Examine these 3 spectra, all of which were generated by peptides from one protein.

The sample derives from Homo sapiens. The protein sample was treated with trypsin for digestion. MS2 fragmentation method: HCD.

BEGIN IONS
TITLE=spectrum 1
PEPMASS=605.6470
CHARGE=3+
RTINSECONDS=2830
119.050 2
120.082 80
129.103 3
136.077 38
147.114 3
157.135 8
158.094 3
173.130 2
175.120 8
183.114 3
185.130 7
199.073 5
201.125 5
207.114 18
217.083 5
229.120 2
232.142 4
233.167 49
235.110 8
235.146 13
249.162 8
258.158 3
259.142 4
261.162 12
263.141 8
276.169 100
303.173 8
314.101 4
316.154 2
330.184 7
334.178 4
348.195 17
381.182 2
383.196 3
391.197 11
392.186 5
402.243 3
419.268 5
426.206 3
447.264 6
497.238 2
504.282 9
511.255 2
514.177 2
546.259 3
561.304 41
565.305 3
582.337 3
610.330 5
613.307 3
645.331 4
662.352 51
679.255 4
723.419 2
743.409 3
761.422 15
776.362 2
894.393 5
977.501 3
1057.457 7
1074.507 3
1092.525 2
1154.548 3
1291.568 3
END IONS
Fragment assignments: 175.120 is y1 +R, 276.169 is y2 +T, 391.197 is y3 +D, 504.282 is y4 +L, 561.304 is y5 +G, 662.352 is y6 +T, 761.422 is y7 +V, 977.501 is y9 +SE, 1092.525 is y10 +D, 185.130 is b2 +LA, 348.195 is b3 +Y, 447.264 is b4 +V, 610.330 is b5 +Y, 723.419 is b6 +L, 158.094 is y1-NH3, 258.158 is y2-H2O, 259.142 is y2-NH3, 645.331 is y6-NH3, 743.409 is y7-H2O, 1074.507 is y10-H2O, 330.184 is b3-H2O, 157.135 is a2, 419.268 is a4, 582.337 is a5, 173.130 is int VT-CO, 183.114 is int VT-H2O, 199.073 is int SE-H2O, 201.125 is int VT, 207.114 is int AY-CO, 217.083 is int SE, 229.120 is int LD, 235.110 is int AY, 235.146 is int YV-CO, 263.141 is int YV, 316.154 is int LDS, 334.178 is int AYV, 392.186 is int YLD, 426.206 is int YVY, 136.077 is Y immonium
Hits:
1. LAYVYLDSEVTGLDTR (prob. 99%)

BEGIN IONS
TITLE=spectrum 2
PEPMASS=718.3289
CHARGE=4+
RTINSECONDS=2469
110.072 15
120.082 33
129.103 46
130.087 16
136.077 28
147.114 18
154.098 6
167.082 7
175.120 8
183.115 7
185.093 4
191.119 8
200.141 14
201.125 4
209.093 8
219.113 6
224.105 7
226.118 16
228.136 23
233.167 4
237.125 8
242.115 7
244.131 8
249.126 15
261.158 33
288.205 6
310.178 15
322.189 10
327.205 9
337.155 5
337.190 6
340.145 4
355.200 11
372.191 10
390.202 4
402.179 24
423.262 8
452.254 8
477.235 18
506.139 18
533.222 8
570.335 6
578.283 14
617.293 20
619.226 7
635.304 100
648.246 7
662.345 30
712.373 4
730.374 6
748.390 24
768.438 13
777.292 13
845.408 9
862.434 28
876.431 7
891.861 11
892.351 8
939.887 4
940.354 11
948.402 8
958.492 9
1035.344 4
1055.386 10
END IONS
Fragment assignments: 147.114 is y1 +K, 261.158 is y2 +N, 390.202 is y3 +E, 477.235 is y4 +S, 578.283 is y5 +T, 635.304 is y6 +G, 748.390 is y7 +L, 862.434 is y8 +N, 402.179 is b3 +TYH, 533.222 is b4 +M, 648.246 is b5 +D, 777.292 is b6 +E, 940.354 is b7 +Y, 1055.386 is b8 +D, 891.861 is b15²⁺, 948.402 is b16²⁺ +I, 129.103 is y1-H2O, 130.087 is y1-NH3, 244.131 is y2-NH3, 372.191 is y3-H2O, 617.293 is y6-H2O, 730.374 is y7-H2O, 845.408 is y8-NH3, 958.492 is y9-NH3, 939.887 is b16-NH3²⁺, 237.125 is a2, 167.082 is int PS-H2O, 185.093 is int PS, 200.141 is int IN-CO, 224.105 is int PSG-H2O, 228.136 is int IN, 242.115 is int PSG, 355.200 is int PSGI, 110.072 is H immonium, 136.077 is Y immonium
Hits:
1. TYHMDEYDEDKNPSGIINLGTSENK (prob. 99%)

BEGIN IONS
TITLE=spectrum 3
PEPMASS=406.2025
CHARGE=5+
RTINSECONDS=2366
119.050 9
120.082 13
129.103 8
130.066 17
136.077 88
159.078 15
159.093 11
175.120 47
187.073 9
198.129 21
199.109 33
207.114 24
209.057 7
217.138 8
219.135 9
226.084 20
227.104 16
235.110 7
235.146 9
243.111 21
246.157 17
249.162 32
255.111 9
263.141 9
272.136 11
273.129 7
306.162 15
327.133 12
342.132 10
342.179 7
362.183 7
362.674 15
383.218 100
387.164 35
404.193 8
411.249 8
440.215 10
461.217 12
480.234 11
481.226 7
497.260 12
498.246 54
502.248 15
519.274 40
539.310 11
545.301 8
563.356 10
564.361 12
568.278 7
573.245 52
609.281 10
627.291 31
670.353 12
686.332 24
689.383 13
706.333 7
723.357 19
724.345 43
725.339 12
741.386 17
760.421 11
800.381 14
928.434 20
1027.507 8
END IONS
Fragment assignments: 175.120 is y1 +R, 246.157 is y2 +A, 383.218 is y3 +H, 498.246 is y4 +N[Deamidated], 627.291 is y5 +E, 724.345 is y6 +P, 362.674 is y6²⁺, 272.136 is b2 +DR, 387.164 is b3 +D, 573.245 is b4 +W, 686.332 is b5 +I, 800.381 is b6 +N, 928.434 is b7 +Q, 1027.507 is b8 +V, 480.234 is y4-H2O, 481.226 is y4-NH3, 609.281 is y5-H2O, 706.333 is y6-H2O, 255.111 is b2-NH3, 199.109 is int PE-CO, 227.104 is int PE, 235.146 is int VY-CO, 243.111 is int NQ, 263.141 is int VY, 342.132 is int PEN[Deamidated], 342.179 is int NQV, 136.077 is Y immonium, 159.093 is W immonium
Hits:
1. DRDWINQVYLPEN[Deamidated]HAR (prob. 99%)

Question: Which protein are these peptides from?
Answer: 1-aminocyclopropane-1-carboxylate synthase-like protein 1 (ACCS, Q96QU6).

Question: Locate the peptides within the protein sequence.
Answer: TYHMDEYDEDKNPSGIINLGTSENK (83-107), LAYVYLDSEVTGLDTR (210-225), DRDWINQVYLPENHAR (369-384).

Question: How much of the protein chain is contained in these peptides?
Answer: 57 of 501 residues (11%).